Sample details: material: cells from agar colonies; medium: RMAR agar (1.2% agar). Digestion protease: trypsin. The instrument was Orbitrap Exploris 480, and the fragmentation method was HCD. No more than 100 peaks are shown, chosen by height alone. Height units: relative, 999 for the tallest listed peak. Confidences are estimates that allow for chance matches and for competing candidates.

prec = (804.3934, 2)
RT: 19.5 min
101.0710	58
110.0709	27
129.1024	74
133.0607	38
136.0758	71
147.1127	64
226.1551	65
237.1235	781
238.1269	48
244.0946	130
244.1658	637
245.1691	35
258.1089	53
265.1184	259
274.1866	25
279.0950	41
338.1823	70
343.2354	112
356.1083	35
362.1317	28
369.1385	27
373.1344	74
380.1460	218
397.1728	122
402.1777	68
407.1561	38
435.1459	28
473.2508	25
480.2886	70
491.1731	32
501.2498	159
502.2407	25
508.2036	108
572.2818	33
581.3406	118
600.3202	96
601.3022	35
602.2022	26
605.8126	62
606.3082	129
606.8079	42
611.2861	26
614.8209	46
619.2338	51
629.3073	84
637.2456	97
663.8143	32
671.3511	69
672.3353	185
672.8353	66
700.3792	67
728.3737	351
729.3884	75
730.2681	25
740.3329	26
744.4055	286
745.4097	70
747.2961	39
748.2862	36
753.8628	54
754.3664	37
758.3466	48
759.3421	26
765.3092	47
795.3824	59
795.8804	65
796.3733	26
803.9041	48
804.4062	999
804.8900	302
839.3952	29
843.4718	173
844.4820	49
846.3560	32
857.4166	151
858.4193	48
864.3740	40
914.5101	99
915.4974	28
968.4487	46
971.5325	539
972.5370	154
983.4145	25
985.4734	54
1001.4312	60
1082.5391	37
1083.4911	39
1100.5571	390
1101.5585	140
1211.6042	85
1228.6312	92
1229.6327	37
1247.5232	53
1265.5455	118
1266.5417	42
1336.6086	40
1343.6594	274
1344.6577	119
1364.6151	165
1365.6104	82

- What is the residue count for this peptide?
  Its length is 14 residues.

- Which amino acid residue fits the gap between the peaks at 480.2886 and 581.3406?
  The peaks are 101.0520 apart, matching threonine (T) with residue mass 101.0477.

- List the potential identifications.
  TYDQEGAVYTHVPK
Estimated confidence: 0.99

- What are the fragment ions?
  - y1+, 147.1127
- y2+, 244.1658
- y3+, 343.2354
- y4+, 480.2886
- y5+, 581.3406
- y6+, 744.4055
- y7+, 843.4718
- y8+, 914.5101
- y9+, 971.5325
- y11+, 1228.6312
- y11++, 614.8209
- y12+, 1343.6594
- y12++, 672.3353
- y13++, 753.8628
- b2+, 265.1184
- b3+, 380.1460
- b4+, 508.2036
- b5+, 637.2456
- b7+, 765.3092
- b8+, 864.3740
- b11+, 1265.5455
- b12+, 1364.6151
- y1-H2O+, 129.1024
- y2-H2O+, 226.1551
- y11-NH3+, 1211.6042
- y11-H2O++, 605.8126
- y11-NH3++, 606.3082
- y12-NH3++, 663.8143
- b3-H2O+, 362.1317
- b4-NH3+, 491.1731
- b5-H2O+, 619.2338
- b7-H2O+, 747.2961
- b7-NH3+, 748.2862
- b8-H2O+, 846.3560
- b11-H2O+, 1247.5232
- a2+, 237.1235
- precursor-H2O++, 795.3824
- precursor-NH3++, 795.8804
- internal DQ, 244.0946
- internal QE, 258.1089
- internal THV, 338.1823
- internal DQE, 373.1344
- internal YTH, 402.1777
- internal YDQ, 407.1561
- internal VYTH, 501.2498
- Imm-Q, 101.0710
- Imm-H, 110.0709
- Imm-Y, 136.0758
- a2+ isotope, 238.1269
- y2+ isotope, 245.1691
- y11-NH3++ isotope, 606.8079
- y12++ isotope, 672.8353
- y6+ isotope, 745.4097
- y13++ isotope, 754.3664
- y7+ isotope, 844.4820
- y9+ isotope, 972.5370
- y11+ isotope, 1229.6327
- b11+ isotope, 1266.5417
- y12+ isotope, 1344.6577
- b12+ isotope, 1365.6104

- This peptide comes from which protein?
  Zinc-dependent metalloprotease (Celly_0681, F0RBB3, Cellulophaga lytica), residues 636 to 649.

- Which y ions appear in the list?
  y1, y2, y3, y4, y5, y6, y7, y8, y9, y11, y12 and y13.